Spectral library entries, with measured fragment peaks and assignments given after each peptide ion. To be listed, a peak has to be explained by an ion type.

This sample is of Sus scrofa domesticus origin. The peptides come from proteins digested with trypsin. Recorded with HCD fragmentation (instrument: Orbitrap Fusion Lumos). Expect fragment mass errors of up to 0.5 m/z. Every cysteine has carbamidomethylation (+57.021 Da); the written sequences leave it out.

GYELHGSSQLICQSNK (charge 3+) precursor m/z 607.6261
193.09/28 a2, 221.12/9 b2, 261.13/9 y2, 318.81/9 y5^2
348.20/13 y3, 375.32/15 y6^2, 471.32/7 b9-H2O^2, 476.23/10 y4
480.18/10 b9^2, 619.16/9 y5-NH3, 636.20/100 y5, 637.22/31 y5 isotope
744.29/10 b7, 749.27/71 y6, 750.25/30 y6 isotope, 772.24/13 b14-NH3^2 or b14-H2O^2
801.32/9 y14^2, 813.33/8 b8-H2O, 831.30/8 b8, 862.34/27 y7
863.38/14 y7 isotope, 941.35/15 b9-H2O, 942.38/8 b9-H2O isotope, 959.33/48 b9
960.32/22 b9 isotope, 1072.38/39 b10, 1073.41/23 b10 isotope, 1185.45/7 b11
Probability correct: 99%

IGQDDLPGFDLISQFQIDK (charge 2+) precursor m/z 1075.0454
262.14/7 y2, 299.14/5 b3, 375.12/7 y3, 414.19/8 b4
501.28/4 a5, 503.23/8 y4, 504.14/4 y4 isotope, 511.23/20 b5-H2O
529.20/30 b5, 530.19/13 b5 isotope, 614.25/16 a6, 624.28/8 b6-H2O
642.24/19 b6, 650.28/10 y5, 754.62/9 y13^2, 865.33/24 y7
866.35/16 y7 isotope, 943.40/4 b9, 978.45/8 y8, 979.40/5 y8 isotope
1066.10/4 precursor-H2O^2, 1091.49/7 y9, 1092.45/5 y9 isotope, 1206.47/11 y10
1207.44/7 y10 isotope, 1410.61/7 y12, 1490.60/5 y13-NH3, 1491.62/4 y13-NH3 isotope
1507.63/88 y13, 1508.63/100 y13 isotope, 1620.75/6 y14
Probability correct: 99%

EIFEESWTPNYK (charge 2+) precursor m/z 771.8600
215.14/70 a2, 243.21/41 b2, 310.14/15 y2, 372.13/22 b3-H2O
390.08/14 b3, 406.20/15 y3-H2O, 519.21/13 b4, 521.21/100 y4
522.25/27 y4 isotope, 622.27/39 y5, 651.01/9 y10^2, 717.24/9 b6-H2O
808.33/25 y6, 809.25/13 y6 isotope, 895.32/63 y7, 896.47/29 y7 isotope
1007.39/9 y8-NH3, 1024.37/41 y8, 1025.34/21 y8 isotope, 1136.42/10 y9-NH3
1153.34/34 y9, 1154.38/23 y9 isotope, 1300.47/42 y10, 1301.57/23 y10 isotope
Probability correct: 99%

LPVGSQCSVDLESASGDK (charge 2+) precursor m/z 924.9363
211.20/9 b2, 310.18/5 b3, 454.24/7 b5, 564.19/8 y6
693.26/6 y7, 806.29/8 y8, 868.52/31 y17^2, 921.40/7 y9
1043.41/6 b10, 1107.38/5 y11, 1267.42/11 y12, 1268.46/10 y12 isotope
1285.45/100 b12, 1286.47/41 b12 isotope, 1464.48/8 y14-H2O, 1539.48/10 y15
1540.48/10 y15 isotope
Probability correct: 99%

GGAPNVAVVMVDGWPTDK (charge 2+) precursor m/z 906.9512
460.11/100 y4, 461.15/23 y4 isotope, 468.24/12 a6, 479.15/30 b6-NH3
496.28/24 b6, 539.17/13 a7, 567.23/18 b7, 646.20/17 y5
666.33/26 b8, 667.17/11 b8 isotope, 703.19/18 y6, 748.29/11 b9-NH3
765.32/17 b9, 818.26/22 y7, 896.26/13 b10, 917.28/28 y8
918.35/20 y8 isotope, 1048.39/37 y9, 1147.39/49 y10, 1148.36/37 y10 isotope
1246.50/47 y11, 1247.46/36 y11 isotope, 1317.55/62 y12, 1318.58/56 y12 isotope
1353.52/11 b14
Probability correct: 99%

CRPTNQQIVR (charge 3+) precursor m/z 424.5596
159.21/17 b2^2, 175.15/54 y1, 274.23/93 y2, 300.12/35 b2-NH3
315.31/19 b5^2, 317.04/50 b2, 379.47/31 y6^2 or b6^2, 387.29/81 y3
388.39/29 y3 isotope, 515.24/100 b4 or y4, 629.21/46 b5, 757.29/25 b6 or y6
Probability correct: 99%